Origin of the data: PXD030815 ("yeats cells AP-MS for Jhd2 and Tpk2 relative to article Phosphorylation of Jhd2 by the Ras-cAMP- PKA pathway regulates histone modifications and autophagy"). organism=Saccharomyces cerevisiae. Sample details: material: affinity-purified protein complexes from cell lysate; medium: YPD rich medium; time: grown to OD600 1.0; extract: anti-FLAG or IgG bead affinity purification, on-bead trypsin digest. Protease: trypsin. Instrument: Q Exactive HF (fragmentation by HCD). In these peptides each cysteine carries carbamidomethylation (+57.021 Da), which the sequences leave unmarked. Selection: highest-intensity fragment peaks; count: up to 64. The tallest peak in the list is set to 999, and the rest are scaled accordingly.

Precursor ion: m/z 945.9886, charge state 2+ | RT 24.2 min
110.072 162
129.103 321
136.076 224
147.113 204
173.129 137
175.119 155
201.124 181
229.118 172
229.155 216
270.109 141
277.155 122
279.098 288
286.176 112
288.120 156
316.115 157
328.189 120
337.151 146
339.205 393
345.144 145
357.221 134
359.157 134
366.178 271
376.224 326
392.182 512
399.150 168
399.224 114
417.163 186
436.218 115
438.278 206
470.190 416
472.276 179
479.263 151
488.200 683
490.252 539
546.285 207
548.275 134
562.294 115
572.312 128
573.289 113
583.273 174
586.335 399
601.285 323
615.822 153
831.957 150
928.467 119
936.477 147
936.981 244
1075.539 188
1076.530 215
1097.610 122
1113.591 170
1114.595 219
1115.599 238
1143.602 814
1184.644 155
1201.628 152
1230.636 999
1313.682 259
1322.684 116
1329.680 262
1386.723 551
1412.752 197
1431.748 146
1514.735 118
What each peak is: [(147.113, "y1"), (1143.602, "y10"), (1230.636, "y11"), (615.822, "y11^2"), (1386.723, "y13"), (279.098, "b2"), (392.182, "b3"), (562.294, "b5"), (129.103, "y1-18"), (399.224, "internal DLLG"), (136.076, "Imm-Y")]
Peptide: YDLLGVSPSANEQELKK (confidence 0.85)
PTMs: none
Formula: C83H135N21O29
Monoisotopic mass: 1889.9735 Da
Mass error: -5.7 ppm
Bond coverage: 7 of 16
Protein: Protein SIS1 (SIS1, P25294)
Taxon: Saccharomyces cerevisiae
Termini: one end was not made by the enzyme
Residues whose order the peaks leave open: Y1-D2, P8-K16